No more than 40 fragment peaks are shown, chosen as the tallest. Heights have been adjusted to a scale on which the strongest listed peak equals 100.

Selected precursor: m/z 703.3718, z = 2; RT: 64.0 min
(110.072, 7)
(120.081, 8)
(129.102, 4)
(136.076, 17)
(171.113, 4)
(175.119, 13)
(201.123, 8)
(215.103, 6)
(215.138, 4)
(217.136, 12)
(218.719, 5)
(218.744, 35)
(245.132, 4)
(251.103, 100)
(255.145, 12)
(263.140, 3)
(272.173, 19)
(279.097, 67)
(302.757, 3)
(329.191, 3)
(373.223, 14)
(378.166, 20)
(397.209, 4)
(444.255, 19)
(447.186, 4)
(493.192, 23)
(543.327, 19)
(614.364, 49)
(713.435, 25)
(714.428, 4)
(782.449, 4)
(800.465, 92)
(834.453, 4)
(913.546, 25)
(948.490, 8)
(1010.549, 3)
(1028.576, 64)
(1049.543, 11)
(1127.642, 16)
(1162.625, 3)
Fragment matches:
immonium Y: 136.076
int VA: 171.113
y1: 175.119
int IS: 201.123
int VD: 215.103
a2: 251.103
y2-NH3: 255.145
int YV: 263.140
y2: 272.173
b2: 279.097
y3: 373.223
b3: 378.166
y4: 444.255
b4: 493.192
y5: 543.327
y6: 614.364
y7: 713.435
y8-H2O: 782.449
y8: 800.465
y9: 913.546
y10: 1028.576
y11: 1127.642
Call: DYVDISVAVATPR
P(correct): 0.99
PTMs: none
Theoretical neutral mass: 1404.7249 Da
Neutral mass: 1404.729 Da

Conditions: Source organism: Drosophila melanogaster. Sample details: material: flight muscle. Digestion enzyme: trypsin. The fragmentation method was HCD, and the measurements were made on Q Exactive HF.